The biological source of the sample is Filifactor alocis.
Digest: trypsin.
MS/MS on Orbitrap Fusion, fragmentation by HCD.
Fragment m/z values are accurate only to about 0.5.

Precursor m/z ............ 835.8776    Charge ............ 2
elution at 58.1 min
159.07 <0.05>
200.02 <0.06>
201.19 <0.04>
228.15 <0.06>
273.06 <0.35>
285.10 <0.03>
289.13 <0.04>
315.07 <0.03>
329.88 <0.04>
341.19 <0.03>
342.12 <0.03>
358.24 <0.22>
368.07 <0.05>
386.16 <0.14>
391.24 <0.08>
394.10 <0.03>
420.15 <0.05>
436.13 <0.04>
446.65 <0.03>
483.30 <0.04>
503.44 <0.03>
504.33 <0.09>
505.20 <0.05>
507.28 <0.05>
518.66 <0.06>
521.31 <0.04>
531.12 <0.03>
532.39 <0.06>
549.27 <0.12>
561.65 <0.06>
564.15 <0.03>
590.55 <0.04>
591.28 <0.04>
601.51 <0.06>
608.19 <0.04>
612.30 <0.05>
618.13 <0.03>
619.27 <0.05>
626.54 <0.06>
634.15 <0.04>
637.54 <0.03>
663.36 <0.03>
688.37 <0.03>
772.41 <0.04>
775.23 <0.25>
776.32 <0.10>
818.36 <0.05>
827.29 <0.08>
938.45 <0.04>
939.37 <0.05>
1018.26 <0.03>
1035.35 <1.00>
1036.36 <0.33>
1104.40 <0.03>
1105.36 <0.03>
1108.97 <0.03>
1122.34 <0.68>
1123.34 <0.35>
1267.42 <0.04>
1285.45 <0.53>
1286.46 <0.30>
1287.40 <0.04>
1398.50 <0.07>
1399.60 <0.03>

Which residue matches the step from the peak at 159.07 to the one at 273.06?
The observed gap, 113.99, agrees with the residue mass of asparagine (N), 114.04.

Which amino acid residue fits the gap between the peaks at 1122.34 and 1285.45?
Between the peaks lies a gap of 163.11, matching tyrosine (Y), for which the residue mass is 163.06.

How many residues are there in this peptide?
Residues: 14.

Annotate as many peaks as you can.
289.13 is y2 | 420.15 is y3 | 775.23 is y6 | 938.45 is y7 | 1035.35 is y8 | 1122.34 is y9 | 561.65 is y9++ | 1285.45 is y10 | 1398.50 is y11 | 159.07 is b2 | 273.06 is b3 | 386.16 is b4 | 1018.26 is y8-NH3 | 1267.42 is y10-H2O | 368.07 is b4-H2O | 618.13 is b6-H2O | 619.27 is b6-NH3 | 358.24 is a4 | 521.31 is a5 | 608.19 is a6 | 549.27 is b5 or y4 | 776.32 is y6 iso1 | 1036.36 is y8 iso1 | 1123.34 is y9 iso1 | 1286.46 is y10 iso1 | 1399.60 is y11 iso1

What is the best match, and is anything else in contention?
TGNIYSPYPEEMNR, 99%

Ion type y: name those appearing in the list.
y2, y3, y6, y7, y8, y9, y10 and y11.

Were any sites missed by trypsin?
Zero.

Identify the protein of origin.
UDP-N-acetylglucosamine 2-epimerase (non-hydrolyzing) (HMPREF0389_01507, D6GTR8), residues 125 to 138.

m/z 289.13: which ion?
Peak m/z 289.13 -> y2: the last 2 residues (NR), charge 1+.